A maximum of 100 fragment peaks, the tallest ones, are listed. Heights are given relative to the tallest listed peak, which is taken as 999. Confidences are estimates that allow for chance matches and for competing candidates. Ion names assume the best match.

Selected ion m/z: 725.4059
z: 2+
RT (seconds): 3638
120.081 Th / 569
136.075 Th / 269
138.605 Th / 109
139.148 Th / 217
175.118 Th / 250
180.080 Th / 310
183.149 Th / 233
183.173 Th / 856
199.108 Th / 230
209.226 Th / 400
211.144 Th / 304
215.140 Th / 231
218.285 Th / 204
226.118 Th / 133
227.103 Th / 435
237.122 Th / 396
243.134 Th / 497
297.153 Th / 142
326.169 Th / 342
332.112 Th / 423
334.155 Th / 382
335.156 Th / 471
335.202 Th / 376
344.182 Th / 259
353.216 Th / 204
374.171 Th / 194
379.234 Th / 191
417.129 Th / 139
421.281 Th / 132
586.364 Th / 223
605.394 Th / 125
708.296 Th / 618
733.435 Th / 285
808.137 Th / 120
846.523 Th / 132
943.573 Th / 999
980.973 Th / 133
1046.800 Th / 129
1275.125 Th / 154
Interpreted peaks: 943.573 [y8]; 120.081 [F immonium]; 243.134 [b2]; 326.169 [b3-H2O]; 733.435 [y6]; 136.075 [Y immonium]; 344.182 [b3]; 175.118 [y1]; 215.140 [a2]; 586.364 [y5]; 846.523 [y7]
Call: IETYPLFVQAIR
Chance of being right: 99%
Runners-up: none
Modified residues: none; Monoisotopic mass: 1448.8028 Da; Share of listed intensity explained: 34%; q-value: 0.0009; Protein match: chitinase (AFUA_3G07160, A4D9F7); Neutral mass: 1448.797 Da

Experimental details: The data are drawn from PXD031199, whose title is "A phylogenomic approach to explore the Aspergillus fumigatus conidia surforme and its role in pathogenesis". Proteolysis: trypsin. Tandem mass spectra were obtained on Q Exactive HF.